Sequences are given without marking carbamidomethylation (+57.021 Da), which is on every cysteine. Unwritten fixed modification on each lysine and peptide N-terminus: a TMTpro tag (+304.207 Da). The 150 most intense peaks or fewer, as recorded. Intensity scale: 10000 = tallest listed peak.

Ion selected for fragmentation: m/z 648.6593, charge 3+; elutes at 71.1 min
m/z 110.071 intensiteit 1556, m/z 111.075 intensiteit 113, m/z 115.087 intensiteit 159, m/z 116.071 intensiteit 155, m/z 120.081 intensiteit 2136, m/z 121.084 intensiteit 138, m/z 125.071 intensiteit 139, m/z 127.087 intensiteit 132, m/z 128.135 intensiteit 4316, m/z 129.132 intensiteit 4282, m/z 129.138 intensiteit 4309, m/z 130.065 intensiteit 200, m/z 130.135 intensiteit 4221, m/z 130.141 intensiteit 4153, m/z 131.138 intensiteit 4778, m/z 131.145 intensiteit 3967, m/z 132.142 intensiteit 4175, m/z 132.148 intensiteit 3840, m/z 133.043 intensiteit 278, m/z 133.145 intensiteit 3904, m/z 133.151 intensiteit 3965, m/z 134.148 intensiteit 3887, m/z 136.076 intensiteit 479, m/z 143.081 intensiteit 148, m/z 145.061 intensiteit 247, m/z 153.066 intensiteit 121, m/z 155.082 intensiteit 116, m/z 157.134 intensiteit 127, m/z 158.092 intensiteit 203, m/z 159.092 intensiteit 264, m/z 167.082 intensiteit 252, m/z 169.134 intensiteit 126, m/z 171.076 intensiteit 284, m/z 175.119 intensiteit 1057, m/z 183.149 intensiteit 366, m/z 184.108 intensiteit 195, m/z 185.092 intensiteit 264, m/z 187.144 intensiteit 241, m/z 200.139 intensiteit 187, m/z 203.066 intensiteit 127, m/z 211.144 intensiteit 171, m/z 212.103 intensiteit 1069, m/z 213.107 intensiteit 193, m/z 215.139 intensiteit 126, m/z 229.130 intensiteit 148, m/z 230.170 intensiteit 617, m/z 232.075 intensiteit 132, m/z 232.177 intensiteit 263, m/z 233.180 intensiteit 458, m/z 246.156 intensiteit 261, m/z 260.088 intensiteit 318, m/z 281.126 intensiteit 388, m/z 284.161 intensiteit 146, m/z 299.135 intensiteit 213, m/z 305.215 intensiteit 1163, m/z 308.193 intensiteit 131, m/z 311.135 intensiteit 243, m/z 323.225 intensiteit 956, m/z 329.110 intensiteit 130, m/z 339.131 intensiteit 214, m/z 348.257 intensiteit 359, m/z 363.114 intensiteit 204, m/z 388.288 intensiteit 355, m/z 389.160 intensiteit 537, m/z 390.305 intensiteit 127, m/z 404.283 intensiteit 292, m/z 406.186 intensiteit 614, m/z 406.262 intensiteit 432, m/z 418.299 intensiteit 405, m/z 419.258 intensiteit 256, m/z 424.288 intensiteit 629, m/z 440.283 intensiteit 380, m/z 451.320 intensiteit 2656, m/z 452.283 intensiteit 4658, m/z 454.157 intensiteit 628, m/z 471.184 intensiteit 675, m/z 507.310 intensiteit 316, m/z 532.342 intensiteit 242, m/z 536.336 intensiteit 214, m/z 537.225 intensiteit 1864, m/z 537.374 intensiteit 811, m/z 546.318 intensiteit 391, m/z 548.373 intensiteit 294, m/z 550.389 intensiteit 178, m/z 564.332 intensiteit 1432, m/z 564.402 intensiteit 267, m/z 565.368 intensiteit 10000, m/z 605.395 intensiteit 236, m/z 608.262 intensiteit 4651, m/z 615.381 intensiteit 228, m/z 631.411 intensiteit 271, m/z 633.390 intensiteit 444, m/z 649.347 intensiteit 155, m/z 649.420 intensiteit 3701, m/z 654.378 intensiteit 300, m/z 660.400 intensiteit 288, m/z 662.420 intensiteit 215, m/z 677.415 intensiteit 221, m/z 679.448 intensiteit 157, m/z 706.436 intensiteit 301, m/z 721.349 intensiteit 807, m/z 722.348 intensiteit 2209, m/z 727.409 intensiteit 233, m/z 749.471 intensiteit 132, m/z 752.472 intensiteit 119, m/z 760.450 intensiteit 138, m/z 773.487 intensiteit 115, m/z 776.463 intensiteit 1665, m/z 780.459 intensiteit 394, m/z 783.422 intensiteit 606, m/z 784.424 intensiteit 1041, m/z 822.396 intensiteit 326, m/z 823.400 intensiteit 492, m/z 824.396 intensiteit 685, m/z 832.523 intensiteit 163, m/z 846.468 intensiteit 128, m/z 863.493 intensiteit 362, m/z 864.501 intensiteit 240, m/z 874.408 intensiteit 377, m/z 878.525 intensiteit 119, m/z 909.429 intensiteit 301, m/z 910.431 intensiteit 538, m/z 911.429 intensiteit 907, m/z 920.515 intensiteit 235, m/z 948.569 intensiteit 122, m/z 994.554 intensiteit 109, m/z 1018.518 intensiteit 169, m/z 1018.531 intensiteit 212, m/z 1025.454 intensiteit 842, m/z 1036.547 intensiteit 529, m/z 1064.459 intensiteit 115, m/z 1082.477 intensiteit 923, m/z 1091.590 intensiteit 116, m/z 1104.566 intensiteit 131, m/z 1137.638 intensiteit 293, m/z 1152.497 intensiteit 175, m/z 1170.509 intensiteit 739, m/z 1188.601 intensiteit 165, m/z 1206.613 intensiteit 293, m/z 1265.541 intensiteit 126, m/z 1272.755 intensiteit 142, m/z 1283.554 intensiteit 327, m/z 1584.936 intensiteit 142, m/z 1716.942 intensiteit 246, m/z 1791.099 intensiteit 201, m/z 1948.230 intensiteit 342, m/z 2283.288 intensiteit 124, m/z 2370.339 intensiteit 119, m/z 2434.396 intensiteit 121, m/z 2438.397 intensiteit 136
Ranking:
  FLPNSGDSTLAMCAR | firm
Modified residues: only the fixed ones; Error: -0.3 ppm; Matched intensity: 70%; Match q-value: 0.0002; Neutral mass: 1942.956 Da; Residues whose order the peaks leave open: none
Ions assigned: 120.08 (immonium F), 121.08 (immonium F 13C), 128.14 (tag reporter), 129.13 (tag reporter), 129.14 (tag reporter), 130.14 (tag reporter), 130.14 (tag reporter), 131.14 (tag reporter), 131.15 (tag reporter), 132.14 (tag reporter), 132.15 (tag reporter), 133.04 (immonium C(cam)), 133.15 (tag reporter), 133.15 (tag reporter), 134.15 (tag reporter), 145.06 (int SG), 158.09 (y1-NH3), 175.12 (y1), 183.15 (int LP-CO), 184.11 (int PN-CO), 187.14 (int TL-CO), 203.07 (int DS), 211.14 (int LP), 212.10 (int PN), 213.11 (int PN 13C), 215.14 (int TL), 229.13 (y2-NH3), 232.08 (int CA), 246.16 (y2), 260.09 (int SGD), 281.13 (int PNS-H2O), 299.14 (int PNS), 305.22 (whole tag), 363.11 (int AMC), 389.16 (y3-NH3), 406.19 (y3), 424.29 (a1), 452.28 (b1), 471.18 (int PNSGD), 537.23 (y4), 537.37 (a2), 565.37 (b2), 608.26 (y5), 662.42 (b3), 721.35 (y6), 776.46 (b4), 822.40 (y7), 846.47 (b5-NH3), 863.49 (b5), 864.50 (b5 13C), 909.43 (y8), 920.52 (b6), 1018.52 (b7-NH3), 1064.46 (y10-NH3), 1104.57 (b8-H2O)

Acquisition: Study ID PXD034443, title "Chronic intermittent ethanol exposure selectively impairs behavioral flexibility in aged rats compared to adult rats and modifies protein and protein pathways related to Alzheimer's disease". Derived from Rattus norvegicus. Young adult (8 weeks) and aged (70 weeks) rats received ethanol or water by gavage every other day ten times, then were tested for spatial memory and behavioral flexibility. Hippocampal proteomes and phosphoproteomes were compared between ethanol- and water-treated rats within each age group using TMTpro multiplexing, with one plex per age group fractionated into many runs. Recorded for this sample: material: hippocampus; time: aged (70 weeks old at start); tmt mix: ethanol gavage and water gavage rats; fraction: 9. The sample was digested using trypsin. The peptides were measured on Q Exactive HF.